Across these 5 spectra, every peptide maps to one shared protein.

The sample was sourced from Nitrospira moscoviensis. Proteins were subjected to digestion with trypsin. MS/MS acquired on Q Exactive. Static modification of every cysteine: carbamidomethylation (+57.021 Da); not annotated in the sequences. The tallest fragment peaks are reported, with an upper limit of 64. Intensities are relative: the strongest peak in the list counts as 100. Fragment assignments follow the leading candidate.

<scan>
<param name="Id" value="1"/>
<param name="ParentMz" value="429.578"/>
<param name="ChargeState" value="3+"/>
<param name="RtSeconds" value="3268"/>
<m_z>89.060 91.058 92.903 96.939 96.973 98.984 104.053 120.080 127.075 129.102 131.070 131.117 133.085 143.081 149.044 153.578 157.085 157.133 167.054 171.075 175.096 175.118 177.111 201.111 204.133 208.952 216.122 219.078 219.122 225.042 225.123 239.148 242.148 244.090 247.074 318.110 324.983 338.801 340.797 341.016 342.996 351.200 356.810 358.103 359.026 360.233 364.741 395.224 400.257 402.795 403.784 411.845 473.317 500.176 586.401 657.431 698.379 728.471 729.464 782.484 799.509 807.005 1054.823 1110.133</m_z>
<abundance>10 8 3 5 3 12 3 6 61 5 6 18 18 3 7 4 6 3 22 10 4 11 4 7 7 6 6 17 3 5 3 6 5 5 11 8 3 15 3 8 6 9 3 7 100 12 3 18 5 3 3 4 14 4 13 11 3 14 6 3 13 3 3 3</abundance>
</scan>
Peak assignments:
mz,ion
175.118,y1
360.233,y3
473.317,y4
586.401,y5
657.431,y6
728.471,y7
364.741,y7^2
799.509,y8
400.257,y8^2
242.148,b2
782.484,y8-17
225.123,b2-17
104.053,imm(M)
Best match: LQDMAAALLGKR
Reliability: very strong, 99%

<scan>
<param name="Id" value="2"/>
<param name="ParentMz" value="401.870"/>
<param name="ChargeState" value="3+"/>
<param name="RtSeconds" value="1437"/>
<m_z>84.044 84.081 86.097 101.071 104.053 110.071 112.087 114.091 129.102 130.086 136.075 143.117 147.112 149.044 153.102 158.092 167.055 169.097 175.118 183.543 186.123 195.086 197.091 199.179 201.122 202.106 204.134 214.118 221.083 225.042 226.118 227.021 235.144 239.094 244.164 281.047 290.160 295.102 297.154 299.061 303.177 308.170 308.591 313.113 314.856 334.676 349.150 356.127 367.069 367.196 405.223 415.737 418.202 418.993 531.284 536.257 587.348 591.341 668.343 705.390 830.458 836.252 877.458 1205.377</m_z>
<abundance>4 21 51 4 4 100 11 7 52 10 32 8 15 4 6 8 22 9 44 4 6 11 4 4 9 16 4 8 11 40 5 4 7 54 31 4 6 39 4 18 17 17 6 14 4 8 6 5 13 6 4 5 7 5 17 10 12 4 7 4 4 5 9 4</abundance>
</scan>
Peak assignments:
mz,ion
175.118,y1
303.177,y3
418.202,y4
531.284,y5
668.343,y6
334.676,y6^2
195.086,b2
308.170,b3
405.223,b4
536.257,b5
158.092,y1-17
290.160,b3-18
86.097,imm(L/I)
104.053,imm(M)
110.071,imm(H)
112.087,imm(R-17)
Best match: HGIPMHLDGAR
Reliability: very strong, 99%

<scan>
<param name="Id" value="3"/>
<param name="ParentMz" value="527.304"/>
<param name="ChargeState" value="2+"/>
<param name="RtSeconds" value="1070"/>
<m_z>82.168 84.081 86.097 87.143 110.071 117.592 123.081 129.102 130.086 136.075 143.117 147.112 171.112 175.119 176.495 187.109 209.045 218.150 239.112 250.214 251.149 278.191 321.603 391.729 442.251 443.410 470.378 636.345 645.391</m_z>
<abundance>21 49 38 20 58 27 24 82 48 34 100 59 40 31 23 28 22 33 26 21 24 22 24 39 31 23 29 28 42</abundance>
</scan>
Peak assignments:
mz,ion
147.112,y1
218.150,y2
645.391,y6
391.729,y7^2
442.251,y8^2
171.112,b2
636.345,b6
129.102,y1-18
130.086,y1-17
143.117,a2
239.112,internal TH
251.149,internal HL
84.081,imm(K-17)
86.097,imm(L/I)
110.071,imm(H)
Best match: AVTHLNISAK
Reliability: very strong, 99%

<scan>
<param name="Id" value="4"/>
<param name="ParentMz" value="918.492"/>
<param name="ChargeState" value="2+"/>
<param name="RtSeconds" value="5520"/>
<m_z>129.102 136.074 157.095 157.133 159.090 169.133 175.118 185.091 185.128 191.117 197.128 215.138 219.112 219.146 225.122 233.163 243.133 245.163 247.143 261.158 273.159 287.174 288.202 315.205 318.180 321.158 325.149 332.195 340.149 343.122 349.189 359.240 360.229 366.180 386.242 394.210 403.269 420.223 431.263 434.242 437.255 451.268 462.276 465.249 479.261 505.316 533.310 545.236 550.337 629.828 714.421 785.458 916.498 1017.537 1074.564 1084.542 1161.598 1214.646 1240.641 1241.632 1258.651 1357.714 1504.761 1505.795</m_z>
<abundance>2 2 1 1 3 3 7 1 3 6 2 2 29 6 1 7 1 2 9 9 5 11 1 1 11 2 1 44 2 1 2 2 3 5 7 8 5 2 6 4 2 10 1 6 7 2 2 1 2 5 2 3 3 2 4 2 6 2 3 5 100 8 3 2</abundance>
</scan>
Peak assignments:
mz,ion
175.118,y1
288.202,y2
359.240,y3
714.421,y6
785.458,y7
916.498,y8
1017.537,y9
1074.564,y10
1161.598,y11
1258.651,y12
629.828,y12^2
1357.714,y13
219.112,b2
332.195,b3
479.261,b4
1240.641,y12-18
1241.632,y12-17
191.117,a2
451.268,a4
157.095,internal PS-28
157.133,internal AL-28
169.133,internal VP-28
185.091,internal PS
185.128,internal AL
197.128,internal VP
219.146,internal FV-28
233.163,internal LF-28
247.143,internal FV
261.158,internal LF
360.229,internal LFV
431.263,internal ALFV
545.236,internal PSGTMA
Best match: FALFVPSGTMANQLAIR
Reliability: very strong, 99%

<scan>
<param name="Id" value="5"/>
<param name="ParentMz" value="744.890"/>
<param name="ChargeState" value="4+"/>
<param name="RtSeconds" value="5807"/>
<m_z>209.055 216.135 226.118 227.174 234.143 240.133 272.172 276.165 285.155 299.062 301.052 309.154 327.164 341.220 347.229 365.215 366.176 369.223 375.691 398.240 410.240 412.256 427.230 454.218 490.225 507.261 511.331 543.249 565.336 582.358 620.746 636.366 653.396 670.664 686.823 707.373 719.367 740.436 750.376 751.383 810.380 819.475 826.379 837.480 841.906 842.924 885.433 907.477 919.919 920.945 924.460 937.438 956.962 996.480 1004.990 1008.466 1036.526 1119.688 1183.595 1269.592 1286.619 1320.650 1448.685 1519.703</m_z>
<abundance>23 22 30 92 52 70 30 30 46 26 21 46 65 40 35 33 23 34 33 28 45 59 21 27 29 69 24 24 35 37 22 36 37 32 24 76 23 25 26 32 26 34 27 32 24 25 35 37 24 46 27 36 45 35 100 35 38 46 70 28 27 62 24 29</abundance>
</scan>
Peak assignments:
mz,ion
234.143,y2
347.229,y3
507.261,y4
707.373,y6
907.477,y8
1036.526,y9
1183.595,y10
1320.650,y11
841.906,y14^2
885.433,y15^2
920.945,y16^2
1004.990,y18^2
227.174,b2
341.220,b3
412.256,b4
511.331,b5
582.358,b6
653.396,b7
216.135,y2-18
490.225,y4-17
751.383,y13-18^2
996.480,y18-17^2
565.336,b6-17
636.366,b7-17
837.480,b9-18
240.133,internal PAA
285.155,internal NAV
327.164,internal PAAS
398.240,internal LNAV
Best match: LLNAVAATTLPAASYAQHFETVSLCLSK
Reliability: very strong, 99%

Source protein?
L-allo-threonine aldolase (ltaA, A0A0K2GAZ3).

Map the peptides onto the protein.
LQDMAAALLGKR (39-50), FALFVPSGTMANQLAIR (51-67), HGIPMHLDGAR (161-171), LLNAVAATTLPAASYAQHFETVSLCLSK (172-199), AVTHLNISAK (319-328).

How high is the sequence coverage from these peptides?
78 of 343 amino acid residues (23%).